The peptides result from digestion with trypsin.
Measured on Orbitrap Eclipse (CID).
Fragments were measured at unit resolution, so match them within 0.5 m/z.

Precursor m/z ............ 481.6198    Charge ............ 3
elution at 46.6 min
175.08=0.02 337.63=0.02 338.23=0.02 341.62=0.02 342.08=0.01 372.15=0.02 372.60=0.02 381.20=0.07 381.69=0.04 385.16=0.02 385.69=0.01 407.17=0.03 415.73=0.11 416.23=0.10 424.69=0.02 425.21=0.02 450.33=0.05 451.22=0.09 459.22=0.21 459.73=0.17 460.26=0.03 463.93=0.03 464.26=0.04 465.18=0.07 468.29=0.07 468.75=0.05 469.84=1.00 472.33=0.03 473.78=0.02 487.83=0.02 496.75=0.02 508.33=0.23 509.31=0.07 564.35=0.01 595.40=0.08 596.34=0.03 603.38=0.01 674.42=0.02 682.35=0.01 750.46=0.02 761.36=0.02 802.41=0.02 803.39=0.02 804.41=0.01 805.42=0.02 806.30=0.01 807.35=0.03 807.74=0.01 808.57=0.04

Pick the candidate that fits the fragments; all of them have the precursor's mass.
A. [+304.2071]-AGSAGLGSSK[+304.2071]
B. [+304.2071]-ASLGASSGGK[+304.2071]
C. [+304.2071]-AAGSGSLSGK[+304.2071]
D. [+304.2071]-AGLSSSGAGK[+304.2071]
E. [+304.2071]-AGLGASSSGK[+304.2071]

The answer is [+304.2071]-AGLGASSSGK[+304.2071], option E. The matched b and y ions number 4 for A, 2 for B, 4 for C, 3 for D and 9 for E.

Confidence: 99%
Interpreted peaks: 508.33 is y2 | 459.22 is b8-H2O^2+ | 415.73 is b7-H2O^2+ | 451.22 is y1 | 595.40 is y3 | 509.31 is y2 isotope | 468.29 is b8^2+ | 381.20 is b6^2+ | 596.34 is y3 isotope | 761.36 is b6 | 424.69 is b7^2+